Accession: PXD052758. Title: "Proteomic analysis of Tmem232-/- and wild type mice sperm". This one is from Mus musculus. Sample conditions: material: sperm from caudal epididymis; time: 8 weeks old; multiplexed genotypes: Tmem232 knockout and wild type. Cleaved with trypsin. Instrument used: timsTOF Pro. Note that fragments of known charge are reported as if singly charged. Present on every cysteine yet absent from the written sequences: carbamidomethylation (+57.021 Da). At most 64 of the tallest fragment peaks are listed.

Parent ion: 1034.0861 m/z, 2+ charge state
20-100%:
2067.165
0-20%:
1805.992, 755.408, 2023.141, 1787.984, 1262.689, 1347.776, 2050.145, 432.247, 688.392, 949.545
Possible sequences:
1) LRGEALDLLHGSLFLSTPK (probable)
PTMs: none | Formula: C94H155N25O27 | Monoisotopic mass: 2066.1524 Da | Error: +2.5 ppm | Share of listed intensity explained: 95% | Cleavages seen: 5 of 18 | Neutral mass: 2066.158 Da
Ion assignments: y4 432.247, y9 949.545, b7 755.408, b12 1262.689, b13(2+) 688.392, b17-H2O 1805.992, precursor 2067.165